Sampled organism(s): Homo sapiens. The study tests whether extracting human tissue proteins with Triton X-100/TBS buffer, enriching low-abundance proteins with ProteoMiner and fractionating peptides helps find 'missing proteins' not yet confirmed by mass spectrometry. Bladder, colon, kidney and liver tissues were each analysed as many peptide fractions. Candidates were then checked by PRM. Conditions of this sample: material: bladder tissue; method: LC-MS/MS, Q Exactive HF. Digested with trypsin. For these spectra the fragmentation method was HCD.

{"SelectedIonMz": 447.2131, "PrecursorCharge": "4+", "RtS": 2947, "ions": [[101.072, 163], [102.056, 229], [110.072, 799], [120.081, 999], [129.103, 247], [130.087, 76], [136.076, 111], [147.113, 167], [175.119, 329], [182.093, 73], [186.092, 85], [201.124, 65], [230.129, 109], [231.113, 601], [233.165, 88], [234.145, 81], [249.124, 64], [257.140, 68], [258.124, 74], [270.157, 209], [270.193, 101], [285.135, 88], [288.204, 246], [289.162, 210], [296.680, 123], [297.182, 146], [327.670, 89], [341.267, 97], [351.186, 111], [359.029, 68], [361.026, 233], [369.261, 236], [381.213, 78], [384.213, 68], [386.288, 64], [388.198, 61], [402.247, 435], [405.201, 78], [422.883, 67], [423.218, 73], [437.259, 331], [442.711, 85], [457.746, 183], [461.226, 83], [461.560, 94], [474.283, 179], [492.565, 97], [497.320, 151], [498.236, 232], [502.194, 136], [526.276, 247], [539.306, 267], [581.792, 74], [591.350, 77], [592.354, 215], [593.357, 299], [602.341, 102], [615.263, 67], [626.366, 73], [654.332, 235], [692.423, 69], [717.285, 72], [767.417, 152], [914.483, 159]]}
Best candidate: QFEDSQHFIDHLNR, 99%
PTMs: none | Elemental formula: C78H112N24O25 | Theoretical neutral mass: 1784.8230 Da
Peak labels: 101.072 a1, 102.056 imm E, 110.072 imm H, 120.081 imm F, 175.119 y1, 257.140 internal-HF-CO, 258.124 b2-H2O, 270.157 y4(2+), 285.135 internal-HF, 289.162 y2, 327.670 y5(2+), 351.186 y8(3+), 384.213 y6(2+), 402.247 y3, 422.883 y10(3+), 423.218 y10(3+) M+1, 442.711 parent-H2O(4+), 457.746 y7(2+), 461.226 y11(3+), 461.560 y11(3+) M+1, 502.194 b4-H2O, 526.276 y8(2+), 539.306 y4, 581.792 y9-NH3(2+), 615.263 b10-H2O(2+), 654.332 y5, 717.285 b6-H2O, 767.417 y6, 914.483 y7